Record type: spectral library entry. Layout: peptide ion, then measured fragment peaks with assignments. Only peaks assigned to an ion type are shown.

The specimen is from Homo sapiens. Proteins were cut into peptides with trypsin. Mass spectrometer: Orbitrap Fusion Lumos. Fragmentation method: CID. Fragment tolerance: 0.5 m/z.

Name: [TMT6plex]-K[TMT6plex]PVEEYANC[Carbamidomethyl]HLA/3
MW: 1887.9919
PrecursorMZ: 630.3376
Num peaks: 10
340.3 25 y(3)
500.2 19 y(4)
553.7 857 y(9)^2
563.1 999 b(10)^3
587.3 29 b(1)
600.7 857 b(11)^3
638.6 64 b(7)^2
695.4 205 b(8)^2
775.8 383 b(9)^2
844.2 148 b(10)^2
Reliability: 99%

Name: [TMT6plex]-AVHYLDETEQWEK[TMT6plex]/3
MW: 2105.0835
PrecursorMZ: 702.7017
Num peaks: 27
350.7 121 b(4)^2
376.3 359 y(1)
400.3 81 b(2)
407.2 95 b(5)^2
464.8 361 b(6)^2
487.3 55 y(2)-H2O
505.3 767 y(2)
506.2 93 y(2) M+1
529.3 367 b(7)^2
537.3 247 b(3)
570.9 400 b(8)-H2O^2
579.8 243 b(8)^2
635.4 375 b(9)-H2O^2
644.5 668 b(9)^2
691.2 999 y(3)
692.4 156 y(3) M+1
708.5 277 b(10)^2
792.4 56 b(11)-H2O^2
801.7 754 b(11)^2
813.5 95 b(5)
819.4 308 y(4)
820.4 71 y(4) M+1
865.8 243 b(12)^2
928.6 96 b(6)
948.5 125 y(5)
1049.5 66 y(6)
1287.6 50 b(9)
Reliability: 99%

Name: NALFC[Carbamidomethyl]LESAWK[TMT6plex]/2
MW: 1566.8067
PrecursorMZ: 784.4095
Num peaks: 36
299.2 92 b(3)
376.2 532 y(1)
377.1 46 y(1) M+1
446.2 36 b(4)
562.3 999 y(2)
563.3 114 y(2) M+1
589.3 30 b(5)-NH3
606.2 47 b(5)
633.4 269 y(3)
634.3 31 y(3) M+1
635.3 106 y(8)^2
691.9 113 y(9)^2
702.4 105 y(4)-H2O
719.2 126 b(6)
720.4 487 y(4)
721.5 57 y(4) M+1
727.6 26 y(10)^2
775.4 73 parent-H2O^2
831.3 144 b(7)-NH3
848.3 139 b(7)
849.5 375 y(5)
850.7 37 y(5) M+1
917.4 33 b(8)-H2O
918.3 62 b(8)-NH3
935.4 85 b(8)
962.7 213 y(6)
988.4 146 b(9)-H2O
1006.5 213 b(9)
1007.4 41 b(9) M+1
1122.6 287 y(7)
1123.6 62 y(7) M+1
1174.5 48 b(10)-H2O
1192.5 271 b(10)
1193.5 70 b(10) M+1
1269.7 239 y(8)
1270.9 42 y(8) M+1
Reliability: 99%